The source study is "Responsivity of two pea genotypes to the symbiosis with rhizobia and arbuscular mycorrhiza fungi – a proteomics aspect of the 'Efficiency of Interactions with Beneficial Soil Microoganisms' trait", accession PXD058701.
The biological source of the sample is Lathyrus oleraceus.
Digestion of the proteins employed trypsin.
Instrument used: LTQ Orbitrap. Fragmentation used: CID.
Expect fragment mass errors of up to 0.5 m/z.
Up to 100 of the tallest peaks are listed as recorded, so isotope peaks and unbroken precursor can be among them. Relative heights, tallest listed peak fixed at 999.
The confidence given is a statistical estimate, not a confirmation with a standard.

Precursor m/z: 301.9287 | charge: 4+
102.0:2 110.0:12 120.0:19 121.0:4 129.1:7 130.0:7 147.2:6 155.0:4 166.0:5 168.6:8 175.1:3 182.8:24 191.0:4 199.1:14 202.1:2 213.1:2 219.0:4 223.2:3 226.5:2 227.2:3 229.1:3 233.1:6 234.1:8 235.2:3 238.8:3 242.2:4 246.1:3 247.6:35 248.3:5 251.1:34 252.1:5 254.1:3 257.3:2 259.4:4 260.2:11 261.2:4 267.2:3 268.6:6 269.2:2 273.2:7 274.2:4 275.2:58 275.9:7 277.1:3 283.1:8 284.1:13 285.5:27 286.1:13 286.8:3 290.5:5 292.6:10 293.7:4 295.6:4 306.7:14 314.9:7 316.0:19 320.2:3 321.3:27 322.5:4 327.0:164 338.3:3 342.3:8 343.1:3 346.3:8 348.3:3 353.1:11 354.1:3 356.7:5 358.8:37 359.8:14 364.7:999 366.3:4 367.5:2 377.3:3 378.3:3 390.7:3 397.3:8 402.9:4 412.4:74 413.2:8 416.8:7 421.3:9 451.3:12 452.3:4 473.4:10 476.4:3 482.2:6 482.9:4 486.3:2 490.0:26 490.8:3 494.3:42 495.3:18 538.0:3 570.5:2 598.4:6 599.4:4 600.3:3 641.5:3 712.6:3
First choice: LIHEAFPHIK
Probability correct: 90%
Chemical formula: C58H89N15O13 | Theoretical neutral mass: 1203.6764 Da | Residues whose order the peaks leave open: E4-A5, P7-K10
Labelled peaks: 494.3 y4 | 321.3 y5^2 | 490.0 y8^2 | 327.0 y8^3 | 364.7 y9^3 | 182.8 b3^2 | 412.4 y7-18^2 | 495.3 y4 M+1